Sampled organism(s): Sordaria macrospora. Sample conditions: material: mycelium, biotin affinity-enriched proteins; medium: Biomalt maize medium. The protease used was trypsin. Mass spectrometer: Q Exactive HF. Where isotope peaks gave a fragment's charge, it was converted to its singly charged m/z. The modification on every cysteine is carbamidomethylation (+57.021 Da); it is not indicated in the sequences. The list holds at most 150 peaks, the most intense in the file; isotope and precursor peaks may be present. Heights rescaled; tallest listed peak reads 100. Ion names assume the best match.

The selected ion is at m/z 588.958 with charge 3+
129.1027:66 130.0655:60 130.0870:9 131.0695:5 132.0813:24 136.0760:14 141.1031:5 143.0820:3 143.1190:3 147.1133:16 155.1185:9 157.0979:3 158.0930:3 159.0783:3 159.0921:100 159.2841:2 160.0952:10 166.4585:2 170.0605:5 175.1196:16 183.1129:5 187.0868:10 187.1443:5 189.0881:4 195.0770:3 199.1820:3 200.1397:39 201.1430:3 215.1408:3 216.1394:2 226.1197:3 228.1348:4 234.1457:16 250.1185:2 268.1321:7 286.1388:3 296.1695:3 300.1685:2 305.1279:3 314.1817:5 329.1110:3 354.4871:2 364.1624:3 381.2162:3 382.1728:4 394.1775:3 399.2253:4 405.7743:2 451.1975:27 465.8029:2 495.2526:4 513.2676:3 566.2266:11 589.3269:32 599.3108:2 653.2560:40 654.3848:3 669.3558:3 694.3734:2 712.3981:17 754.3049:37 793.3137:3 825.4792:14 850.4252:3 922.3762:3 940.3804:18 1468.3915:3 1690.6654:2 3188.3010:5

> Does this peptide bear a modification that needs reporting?
No, there is none to report.

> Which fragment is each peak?
mz,ion
129.1027,y1-H2O
130.0870,y1-NH3
147.1133,y1
159.0921,imm(W)
160.0952,imm(W) isotope
183.1129,b2-NH3
187.1443,internal TL-CO
189.0881,internal ST
200.1397,b2
201.1430,b2 isotope
215.1408,internal TL
234.1457,y2
268.1321,internal PST-H2O
286.1388,internal PST
296.1695,b3-H2O
300.1685,internal IW
314.1817,b3
394.1775,y3
399.2253,internal PSTL
451.1975,y4
566.2266,y5
599.3108,b6
653.2560,y6
712.3981,b7
754.3049,y7
825.4792,b8
922.3762,y8-H2O
940.3804,y8

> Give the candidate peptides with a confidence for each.
AKNPSTLIWTSDGCSK, 99%

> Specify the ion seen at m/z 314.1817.
The m/z 314.1817 peak is b3, meaning the first 3 residues (AKN), charge 1+.

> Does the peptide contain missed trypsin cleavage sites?
Number missed: 1, directly after K2.

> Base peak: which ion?
You are looking at imm(W) at m/z 159.0921, which corresponds to the immonium ion of tryptophan.